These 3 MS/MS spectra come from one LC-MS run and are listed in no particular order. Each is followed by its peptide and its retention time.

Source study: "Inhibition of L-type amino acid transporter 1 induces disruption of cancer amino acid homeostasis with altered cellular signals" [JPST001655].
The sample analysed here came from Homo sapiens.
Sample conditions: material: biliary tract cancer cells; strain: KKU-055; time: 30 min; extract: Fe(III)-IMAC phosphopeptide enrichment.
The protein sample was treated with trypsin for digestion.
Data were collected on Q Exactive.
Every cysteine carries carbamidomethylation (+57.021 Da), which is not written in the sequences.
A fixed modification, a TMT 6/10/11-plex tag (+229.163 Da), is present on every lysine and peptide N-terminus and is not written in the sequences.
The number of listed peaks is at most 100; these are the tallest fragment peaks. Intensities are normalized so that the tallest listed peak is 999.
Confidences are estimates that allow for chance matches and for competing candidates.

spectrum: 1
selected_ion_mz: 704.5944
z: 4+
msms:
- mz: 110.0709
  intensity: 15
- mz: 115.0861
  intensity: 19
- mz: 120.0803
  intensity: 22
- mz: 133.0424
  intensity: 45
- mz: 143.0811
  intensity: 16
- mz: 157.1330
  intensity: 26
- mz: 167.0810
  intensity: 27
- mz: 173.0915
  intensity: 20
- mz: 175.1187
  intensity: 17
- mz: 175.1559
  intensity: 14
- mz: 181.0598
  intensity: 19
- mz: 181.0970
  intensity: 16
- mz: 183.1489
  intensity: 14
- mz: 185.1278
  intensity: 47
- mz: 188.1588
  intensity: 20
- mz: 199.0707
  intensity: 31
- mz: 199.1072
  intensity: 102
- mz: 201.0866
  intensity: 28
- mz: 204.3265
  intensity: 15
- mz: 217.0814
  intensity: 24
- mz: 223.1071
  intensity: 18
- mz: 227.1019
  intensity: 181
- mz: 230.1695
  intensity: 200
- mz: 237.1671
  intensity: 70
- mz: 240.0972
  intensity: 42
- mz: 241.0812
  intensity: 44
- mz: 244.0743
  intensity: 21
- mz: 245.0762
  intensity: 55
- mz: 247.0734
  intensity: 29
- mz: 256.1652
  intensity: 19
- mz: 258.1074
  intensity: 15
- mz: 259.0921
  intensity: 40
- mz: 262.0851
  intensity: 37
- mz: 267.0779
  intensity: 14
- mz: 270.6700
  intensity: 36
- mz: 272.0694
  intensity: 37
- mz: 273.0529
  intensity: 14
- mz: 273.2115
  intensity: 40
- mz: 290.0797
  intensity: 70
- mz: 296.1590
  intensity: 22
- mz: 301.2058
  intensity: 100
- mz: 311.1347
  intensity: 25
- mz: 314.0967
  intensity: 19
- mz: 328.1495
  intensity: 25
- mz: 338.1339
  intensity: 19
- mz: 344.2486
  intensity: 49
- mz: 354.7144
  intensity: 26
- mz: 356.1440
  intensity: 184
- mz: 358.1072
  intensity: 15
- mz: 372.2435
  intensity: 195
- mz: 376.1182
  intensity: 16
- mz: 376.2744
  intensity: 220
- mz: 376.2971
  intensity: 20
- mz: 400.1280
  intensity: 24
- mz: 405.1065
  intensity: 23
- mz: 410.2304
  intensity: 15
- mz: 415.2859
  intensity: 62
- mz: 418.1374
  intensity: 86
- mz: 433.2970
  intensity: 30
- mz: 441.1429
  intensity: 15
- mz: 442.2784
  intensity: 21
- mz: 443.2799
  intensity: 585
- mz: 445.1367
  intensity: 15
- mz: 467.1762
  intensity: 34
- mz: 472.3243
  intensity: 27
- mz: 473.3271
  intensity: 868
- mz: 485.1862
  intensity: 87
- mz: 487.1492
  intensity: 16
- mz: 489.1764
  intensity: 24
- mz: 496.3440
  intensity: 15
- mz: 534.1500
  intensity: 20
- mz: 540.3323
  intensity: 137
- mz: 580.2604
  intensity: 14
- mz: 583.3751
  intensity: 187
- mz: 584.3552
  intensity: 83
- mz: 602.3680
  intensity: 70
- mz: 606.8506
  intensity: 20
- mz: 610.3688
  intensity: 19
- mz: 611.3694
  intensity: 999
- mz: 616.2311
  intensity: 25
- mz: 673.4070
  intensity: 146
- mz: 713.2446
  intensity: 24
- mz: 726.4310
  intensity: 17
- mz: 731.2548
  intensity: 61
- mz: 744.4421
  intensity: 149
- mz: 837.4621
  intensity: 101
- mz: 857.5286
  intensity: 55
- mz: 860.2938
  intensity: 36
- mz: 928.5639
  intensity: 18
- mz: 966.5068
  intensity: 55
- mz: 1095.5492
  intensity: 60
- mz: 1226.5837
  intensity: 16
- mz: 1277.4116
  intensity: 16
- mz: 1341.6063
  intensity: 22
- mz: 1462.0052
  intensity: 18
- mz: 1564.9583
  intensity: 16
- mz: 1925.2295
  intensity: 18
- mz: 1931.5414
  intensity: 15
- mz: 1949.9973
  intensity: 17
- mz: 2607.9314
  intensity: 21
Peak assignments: 115.09 [AA-CO internal], 133.04 [C(cam) immonium], 143.08 [AA internal], 157.13 [AL-CO internal], 173.09 [AE-CO internal], 185.13 [AL internal], 199.11 [PE-CO internal], 201.09 [AE internal], 217.08 [DE-CO internal], 227.10 [PE internal], 230.17 [tag ion], 237.17 [y2 2+], 240.10 [EQ-H2O internal], 241.08 [EE-H2O internal], 245.08 [DE internal], 247.07 [MD internal], 256.17 [ALA internal], 258.11 [EQ internal], 259.09 [EE internal], 262.09 [EC-CO internal], 272.07 [EC-H2O internal], 273.21 [a1], 290.08 [EC internal], 301.21 [b1], 338.13 [PEE-H2O internal], 344.25 [a2], 356.14 [PEE internal], 358.11 [EMD-H2O internal], 372.24 [b2], 376.12 [EMD internal], 376.27 [y1], 400.13 [CEQ-H2O internal], 405.11 [DEC internal], 415.29 [a3], 418.14 [CEQ internal], 443.28 [b3], 473.33 [y2], 485.19 [PEEE internal], 489.18 [CEQA internal], 534.15 [DECE internal], 540.33 [b4], 583.38 [a5], 584.36 [y3-H2O], 602.37 [y3], 611.37 [b5], 673.41 [y4], 726.43 [y5-H2O], 731.25 [PEEEMD internal], 744.44 [y5], 837.46 [b7], 857.53 [y6], 928.56 [y7], 966.51 [b8], 1095.55 [b9], 1226.58 [b10], 1341.61 [b11]
Peptide call: AAAPAPEEEMDECEQALAAEPK
Confidence in the match: very strong
tR = 75.2 min

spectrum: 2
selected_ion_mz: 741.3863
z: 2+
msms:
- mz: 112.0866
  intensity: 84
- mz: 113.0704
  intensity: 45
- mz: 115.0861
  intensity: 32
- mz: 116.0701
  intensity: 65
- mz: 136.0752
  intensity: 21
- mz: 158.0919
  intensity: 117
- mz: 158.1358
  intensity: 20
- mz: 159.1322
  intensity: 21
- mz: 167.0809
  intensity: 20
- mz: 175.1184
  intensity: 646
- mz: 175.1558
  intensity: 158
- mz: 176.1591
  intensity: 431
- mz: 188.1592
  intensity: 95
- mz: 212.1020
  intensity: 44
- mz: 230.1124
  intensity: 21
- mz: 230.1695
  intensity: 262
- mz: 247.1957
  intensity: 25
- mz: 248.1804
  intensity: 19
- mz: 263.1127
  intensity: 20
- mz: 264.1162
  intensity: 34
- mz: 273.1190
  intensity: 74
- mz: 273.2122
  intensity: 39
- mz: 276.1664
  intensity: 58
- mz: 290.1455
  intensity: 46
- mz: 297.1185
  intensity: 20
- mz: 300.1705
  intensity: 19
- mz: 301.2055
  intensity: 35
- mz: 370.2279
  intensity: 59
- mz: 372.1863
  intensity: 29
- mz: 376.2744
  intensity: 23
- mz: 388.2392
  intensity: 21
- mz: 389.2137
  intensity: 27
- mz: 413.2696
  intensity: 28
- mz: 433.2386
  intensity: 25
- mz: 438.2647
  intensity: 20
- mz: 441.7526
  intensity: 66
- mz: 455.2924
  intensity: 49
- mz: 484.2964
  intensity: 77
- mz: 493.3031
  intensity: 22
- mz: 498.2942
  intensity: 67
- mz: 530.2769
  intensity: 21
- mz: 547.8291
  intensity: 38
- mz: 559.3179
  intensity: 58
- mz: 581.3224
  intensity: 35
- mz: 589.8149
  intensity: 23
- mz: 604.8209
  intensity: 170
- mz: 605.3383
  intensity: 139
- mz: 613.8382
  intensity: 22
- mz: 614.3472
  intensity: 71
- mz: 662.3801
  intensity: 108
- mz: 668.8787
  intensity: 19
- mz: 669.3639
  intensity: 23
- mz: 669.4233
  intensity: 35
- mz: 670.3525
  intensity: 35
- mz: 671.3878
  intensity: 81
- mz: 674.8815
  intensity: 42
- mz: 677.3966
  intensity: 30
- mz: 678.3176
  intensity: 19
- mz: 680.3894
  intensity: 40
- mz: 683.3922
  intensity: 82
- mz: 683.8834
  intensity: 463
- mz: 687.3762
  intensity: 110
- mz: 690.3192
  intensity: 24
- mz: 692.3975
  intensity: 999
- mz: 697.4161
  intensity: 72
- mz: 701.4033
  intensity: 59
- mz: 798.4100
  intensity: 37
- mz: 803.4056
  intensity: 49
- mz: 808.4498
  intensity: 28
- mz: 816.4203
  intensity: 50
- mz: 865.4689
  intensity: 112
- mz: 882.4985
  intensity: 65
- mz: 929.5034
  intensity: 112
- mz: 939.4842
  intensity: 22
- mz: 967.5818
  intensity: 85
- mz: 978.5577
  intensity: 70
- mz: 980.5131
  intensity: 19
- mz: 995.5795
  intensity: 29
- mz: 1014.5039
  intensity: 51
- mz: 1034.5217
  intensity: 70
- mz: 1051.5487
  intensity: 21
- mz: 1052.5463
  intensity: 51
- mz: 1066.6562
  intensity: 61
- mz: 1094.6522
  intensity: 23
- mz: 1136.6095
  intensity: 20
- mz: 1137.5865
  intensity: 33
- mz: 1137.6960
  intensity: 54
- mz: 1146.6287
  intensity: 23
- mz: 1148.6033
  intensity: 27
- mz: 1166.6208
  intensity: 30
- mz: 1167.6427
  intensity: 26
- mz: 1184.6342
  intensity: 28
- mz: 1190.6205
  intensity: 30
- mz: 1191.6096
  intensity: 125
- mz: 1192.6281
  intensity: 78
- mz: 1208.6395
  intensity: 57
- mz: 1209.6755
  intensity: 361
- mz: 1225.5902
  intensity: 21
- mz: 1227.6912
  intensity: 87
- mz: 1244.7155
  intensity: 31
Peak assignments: 112.09 [R-NH3 immonium], 158.09 [y1-NH3], 175.12 [y1], 230.17 [tag ion], 273.12 [y2-NH3], 290.15 [y2], 372.19 [y3-NH3], 389.21 [y3], 441.75 [b6-H3PO4 2+], 455.29 [b2-H3PO4], 498.29 [b7-H3PO4 2+], 547.83 [b8-H3PO4 2+], 559.32 [y5], 605.34 [b9-H3PO4 2+], 669.36 [y6-H2O], 670.35 [y6-NH3], 687.38 [y6], 692.40 [p-H3PO4 2+], 697.42 [b4-H3PO4], 798.41 [y7-H2O], 816.42 [y7], 882.50 [b6-H3PO4], 929.50 [y8], 995.58 [b7-H3PO4], 1094.65 [b8-H3PO4], 1192.63 [b8], 1209.68 [b9-H3PO4]
Peptide call: S(ph)RIEQGIVDR
Confidence in the match: very strong
tR = 52.1 min

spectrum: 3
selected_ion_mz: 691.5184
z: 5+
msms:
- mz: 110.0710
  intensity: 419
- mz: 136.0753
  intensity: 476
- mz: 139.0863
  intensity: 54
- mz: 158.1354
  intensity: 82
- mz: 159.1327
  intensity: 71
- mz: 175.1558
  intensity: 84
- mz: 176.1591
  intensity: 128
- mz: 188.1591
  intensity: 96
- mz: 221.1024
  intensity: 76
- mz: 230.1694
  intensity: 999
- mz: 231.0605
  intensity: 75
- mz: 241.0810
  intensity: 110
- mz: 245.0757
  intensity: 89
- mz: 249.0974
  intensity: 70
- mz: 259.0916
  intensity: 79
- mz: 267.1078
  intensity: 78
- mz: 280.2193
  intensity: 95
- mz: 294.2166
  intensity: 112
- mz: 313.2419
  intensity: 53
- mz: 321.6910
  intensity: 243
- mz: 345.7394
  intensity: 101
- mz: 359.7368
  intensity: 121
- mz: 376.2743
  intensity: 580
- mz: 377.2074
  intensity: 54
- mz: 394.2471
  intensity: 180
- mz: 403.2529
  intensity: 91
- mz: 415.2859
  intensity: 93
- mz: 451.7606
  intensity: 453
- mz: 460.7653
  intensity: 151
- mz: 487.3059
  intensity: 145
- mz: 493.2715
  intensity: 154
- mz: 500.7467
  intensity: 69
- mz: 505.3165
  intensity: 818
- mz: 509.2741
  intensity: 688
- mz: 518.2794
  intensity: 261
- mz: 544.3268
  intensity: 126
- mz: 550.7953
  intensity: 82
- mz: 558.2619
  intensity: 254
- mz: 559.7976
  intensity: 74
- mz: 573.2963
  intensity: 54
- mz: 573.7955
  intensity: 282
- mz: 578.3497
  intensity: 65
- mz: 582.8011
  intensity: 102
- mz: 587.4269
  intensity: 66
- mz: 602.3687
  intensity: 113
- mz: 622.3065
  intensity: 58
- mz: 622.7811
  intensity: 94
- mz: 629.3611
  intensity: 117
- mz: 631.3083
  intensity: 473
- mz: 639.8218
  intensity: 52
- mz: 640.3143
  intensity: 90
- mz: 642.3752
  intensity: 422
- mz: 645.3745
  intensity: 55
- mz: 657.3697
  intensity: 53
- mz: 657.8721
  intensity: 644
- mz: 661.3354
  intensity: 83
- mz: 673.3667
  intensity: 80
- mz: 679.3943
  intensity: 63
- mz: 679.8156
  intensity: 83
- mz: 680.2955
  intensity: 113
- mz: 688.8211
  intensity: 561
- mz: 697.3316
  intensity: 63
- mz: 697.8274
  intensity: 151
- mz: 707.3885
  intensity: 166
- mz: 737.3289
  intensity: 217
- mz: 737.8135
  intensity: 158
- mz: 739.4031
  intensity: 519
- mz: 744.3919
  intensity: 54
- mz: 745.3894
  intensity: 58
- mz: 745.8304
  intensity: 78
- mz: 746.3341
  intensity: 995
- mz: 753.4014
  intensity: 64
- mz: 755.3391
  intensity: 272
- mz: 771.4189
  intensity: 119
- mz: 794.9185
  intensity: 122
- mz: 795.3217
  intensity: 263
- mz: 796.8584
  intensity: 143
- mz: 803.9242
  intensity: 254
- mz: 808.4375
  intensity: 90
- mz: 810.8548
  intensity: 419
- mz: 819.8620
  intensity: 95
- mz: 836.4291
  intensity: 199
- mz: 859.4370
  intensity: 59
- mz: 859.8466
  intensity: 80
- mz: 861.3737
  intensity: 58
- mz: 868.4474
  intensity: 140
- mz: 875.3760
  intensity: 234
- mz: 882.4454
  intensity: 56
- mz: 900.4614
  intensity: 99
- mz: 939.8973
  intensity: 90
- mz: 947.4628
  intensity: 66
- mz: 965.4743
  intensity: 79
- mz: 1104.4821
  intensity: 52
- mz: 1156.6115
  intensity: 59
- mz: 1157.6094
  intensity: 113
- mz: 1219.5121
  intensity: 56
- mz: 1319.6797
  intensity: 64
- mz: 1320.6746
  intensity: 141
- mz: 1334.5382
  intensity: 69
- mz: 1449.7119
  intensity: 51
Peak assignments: 110.07 [H immonium], 136.08 [Y immonium], 230.17 [tag ion], 231.06 [DD internal], 241.08 [EE-H2O internal], 245.08 [DE internal], 249.10 [EH-H2O internal], 259.09 [EE internal], 267.11 [EH internal], 294.22 [b1 2+], 321.69 [y3 2+], 359.74 [b2 2+], 376.27 [y1], 377.21 [y4-H2O 2+], 394.25 [b3-H3PO4 2+], 415.29 [GK internal], 451.76 [b4-H3PO4 2+], 487.31 [y2-H2O], 493.27 [y8 3+], 500.75 [b4 2+], 505.32 [y2], 509.27 [b5-H3PO4 2+], 544.33 [GKE internal], 558.26 [b5 2+], 573.80 [b6-H3PO4 2+], 578.35 [YGK internal], 587.43 [b1], 622.78 [b6 2+], 629.36 [y6 2+], 631.31 [b7-H3PO4 2+], 642.38 [y3], 657.87 [y7 2+], 673.37 [GKEE internal], 680.30 [b7 2+], 688.82 [b8-H3PO4 2+], 707.39 [EYGK internal], 737.81 [b8 2+], 739.40 [y8 2+], 746.33 [b9-H3PO4 2+], 753.40 [y4-H2O], 771.42 [y4], 794.92 [y9-H2O 2+], 795.32 [b9 2+], 803.92 [y9 2+], 810.85 [b10-H3PO4 2+], 859.44 [y10-H2O 2+], 859.85 [b10 2+], 868.45 [y10 2+], 875.38 [b11-H3PO4 2+], 882.45 [y5-H2O], 900.46 [y5], 939.90 [b12-H3PO4 2+]
Peptide call: KMS(ph)DDEDDDEEEYGKEEHEK
Confidence in the match: very strong
tR = 51.1 min